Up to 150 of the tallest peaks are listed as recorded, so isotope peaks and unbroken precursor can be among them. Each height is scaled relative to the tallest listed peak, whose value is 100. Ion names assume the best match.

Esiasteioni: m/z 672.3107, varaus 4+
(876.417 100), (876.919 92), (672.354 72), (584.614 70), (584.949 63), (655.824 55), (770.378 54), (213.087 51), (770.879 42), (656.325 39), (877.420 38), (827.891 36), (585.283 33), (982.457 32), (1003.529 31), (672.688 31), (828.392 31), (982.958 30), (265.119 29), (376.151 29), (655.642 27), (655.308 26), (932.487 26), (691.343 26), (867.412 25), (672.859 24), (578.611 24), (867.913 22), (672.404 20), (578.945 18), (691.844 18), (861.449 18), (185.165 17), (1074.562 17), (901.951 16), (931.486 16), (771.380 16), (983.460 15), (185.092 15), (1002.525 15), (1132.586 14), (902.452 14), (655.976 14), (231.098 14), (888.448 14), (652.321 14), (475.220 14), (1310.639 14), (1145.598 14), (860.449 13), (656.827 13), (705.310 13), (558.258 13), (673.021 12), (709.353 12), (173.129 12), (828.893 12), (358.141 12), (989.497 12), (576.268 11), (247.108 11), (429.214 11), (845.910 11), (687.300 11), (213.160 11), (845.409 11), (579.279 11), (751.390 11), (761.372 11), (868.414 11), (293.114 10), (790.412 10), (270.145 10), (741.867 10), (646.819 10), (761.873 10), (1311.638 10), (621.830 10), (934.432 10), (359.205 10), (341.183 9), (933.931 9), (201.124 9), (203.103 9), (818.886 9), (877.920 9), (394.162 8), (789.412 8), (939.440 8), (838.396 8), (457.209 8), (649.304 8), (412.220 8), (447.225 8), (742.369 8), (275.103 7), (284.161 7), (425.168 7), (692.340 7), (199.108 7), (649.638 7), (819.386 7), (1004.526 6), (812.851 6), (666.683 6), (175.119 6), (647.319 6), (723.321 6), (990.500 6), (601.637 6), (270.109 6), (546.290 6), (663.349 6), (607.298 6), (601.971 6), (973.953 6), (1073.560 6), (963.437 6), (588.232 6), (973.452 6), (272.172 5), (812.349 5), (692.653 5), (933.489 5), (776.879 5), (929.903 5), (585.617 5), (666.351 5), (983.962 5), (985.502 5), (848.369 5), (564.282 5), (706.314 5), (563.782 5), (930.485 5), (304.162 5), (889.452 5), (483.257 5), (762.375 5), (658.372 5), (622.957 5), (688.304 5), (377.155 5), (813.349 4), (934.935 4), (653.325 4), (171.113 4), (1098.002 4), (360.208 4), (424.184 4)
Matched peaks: 175.119 -> y1 +R; 652.321 -> y4 +YQW; 751.390 -> y5 +V; 888.448 -> y6 +H; 989.497 -> y7 +T; 563.782 -> y8^2 +H; 607.298 -> y9^2 +S; 1310.639 -> y10 +P; 655.824 -> y10^2; 691.343 -> y11^2 +A; 741.867 -> y12^2 +T; 770.378 -> y13^2 +G; 827.891 -> y14^2 +D; 876.417 -> y15^2 +P; 584.614 -> y15^3; 933.931 -> y16^2 +D; 622.957 -> y16^3; 982.457 -> y17^2 +P; 655.308 -> y17^3; 293.114 -> b2 +EY; 394.162 -> b3 +T; 723.321 -> b6 +VTE; 646.819 -> y10-H2O^2; 761.372 -> y13-H2O^2; 818.886 -> y14-H2O^2; 867.412 -> y15-H2O^2; 973.452 -> y17-H2O^2; 275.103 -> b2-H2O; 376.151 -> b3-H2O; 475.220 -> b4-H2O; 576.268 -> b5-H2O; 705.310 -> b6-H2O; 265.119 -> a2; 173.129 -> internal TV-CO; 185.092 -> internal PS; 201.124 -> internal TV; 203.103 -> internal TE-CO; 213.087 -> internal PD; 231.098 -> internal TE; 270.109 -> internal PDG; 270.145 -> internal TAP; 425.168 -> internal PDPD; 377.155 -> b3-H2O isotope; 564.282 -> y8^2 isotope; 584.949 -> y15^3 isotope; 585.283 -> y15^3 2nd isotope; 585.617 -> y15^3 3rd isotope; 647.319 -> y10-H2O^2 isotope; 653.325 -> y4 isotope; 655.642 -> y17^3 isotope; 655.976 -> y17^3 2nd isotope; 656.325 -> y10^2 isotope; 656.827 -> y10^2 2nd isotope; 691.844 -> y11^2 isotope; 692.340 -> y11^2 2nd isotope; 706.314 -> b6-H2O isotope; 742.369 -> y12^2 isotope; 761.873 -> y13-H2O^2 isotope; 762.375 -> y13-H2O^2 2nd isotope; 770.879 -> y13^2 isotope; 771.380 -> y13^2 2nd isotope; 819.386 -> y14-H2O^2 isotope; 828.392 -> y14^2 isotope; 828.893 -> y14^2 2nd isotope; 867.913 -> y15-H2O^2 isotope; 868.414 -> y15-H2O^2 2nd isotope; 876.919 -> y15^2 isotope; 877.420 -> y15^2 2nd isotope; 877.920 -> y15^2 3rd isotope; 889.452 -> y6 isotope; 934.432 -> y16^2 isotope; 934.935 -> y16^2 2nd isotope; 973.953 -> y17-H2O^2 isotope; 982.958 -> y17^2 isotope; 983.460 -> y17^2 2nd isotope; 983.962 -> y17^2 3rd isotope; 990.500 -> y7 isotope; 1311.638 -> y10 isotope
Likeliest peptide: EYTVTEPDPDGTAPSHTHVYQWR
Confidence: 99%
Modifications: none; Chemical formula: C119H168N32O40; Calculated monoisotopic mass: 2685.2096 Da; Explained intensity: 65%; Bonds covered: 17 of 22; Measured neutral mass: 2685.214 Da; Order not shown by the fragments: E1-Y2, V4-E6, Y20-W22

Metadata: The sample was prepared from Cricetulus griseus. Sample conditions: strain: CHO-K1GS (non-antibody producing); material: cell pellet; medium: CD FortiCHO with 4 mM L-glutamine; treatment: cycloheximide before harvest; dose: 100 µg/ml for 5 min; time: 96 h (exponential phase). The protease here was trypsin. Peptides were fragmented with HCD and the spectra were recorded on Orbitrap Eclipse.